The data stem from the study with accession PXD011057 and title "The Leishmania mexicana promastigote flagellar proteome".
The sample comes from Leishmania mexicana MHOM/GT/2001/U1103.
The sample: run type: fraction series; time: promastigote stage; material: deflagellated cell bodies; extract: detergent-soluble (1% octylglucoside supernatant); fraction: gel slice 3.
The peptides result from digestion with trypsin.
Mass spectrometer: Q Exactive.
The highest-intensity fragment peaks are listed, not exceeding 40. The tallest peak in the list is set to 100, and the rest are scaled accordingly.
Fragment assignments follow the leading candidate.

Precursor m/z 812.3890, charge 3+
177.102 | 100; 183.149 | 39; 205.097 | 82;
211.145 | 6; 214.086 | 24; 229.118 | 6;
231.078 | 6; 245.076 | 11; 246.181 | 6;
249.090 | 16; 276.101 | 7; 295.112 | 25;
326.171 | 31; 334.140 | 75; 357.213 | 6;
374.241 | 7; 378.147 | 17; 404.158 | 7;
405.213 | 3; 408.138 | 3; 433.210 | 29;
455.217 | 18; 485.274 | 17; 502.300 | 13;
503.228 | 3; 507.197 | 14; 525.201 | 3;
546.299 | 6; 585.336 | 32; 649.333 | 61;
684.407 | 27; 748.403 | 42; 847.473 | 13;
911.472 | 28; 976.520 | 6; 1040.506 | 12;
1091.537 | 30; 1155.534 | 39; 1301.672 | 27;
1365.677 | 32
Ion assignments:
ion	m/z
y2 +VK	246.181
y3 +Q	374.241
y4 +Q	502.300
y5 +M[Oxidation]	649.333
y6 +V	748.403
y7 +Y	911.472
y8 +E	1040.506
y9 +D	1155.534
y11 +PI	1365.677
b2 +GF	205.097
b3 +E	334.140
b4 +V	433.210
b5 +L	546.299
y3-NH3	357.213
y4-NH3	485.274
y5-CH4SO	585.336
y6-CH4SO	684.407
y7-CH4SO	847.473
y9-CH4SO	1091.537
y11-CH4SO	1301.672
a2	177.102
a4	405.213
internal PI-CO	183.149
internal PI	211.145
internal EV	229.118
internal M[Oxidation]T-H2O	231.078
internal DE	245.076
internal M[Oxidation]T	249.090
internal M[Oxidation]Q	276.101
internal FM[Oxidation]	295.112
internal PID	326.171
internal M[Oxidation]QQ	404.158
internal DEY	408.138
internal EPID	455.217
internal VM[Oxidation]QQ	503.228
internal FM[Oxidation]TE	525.201
Ranking:
1. GFEVLFM[Oxidation]TEPIDEYVM[Oxidation]QQVK | confident
Mods: oxidation on M7 and oxidation on M16; Molecular formula: C110H167N23O35S2; Precursor error: +0.6 ppm; Intensity explained: 93%; Organism: Leishmania mexicana; Neutral mass: 2434.145 Da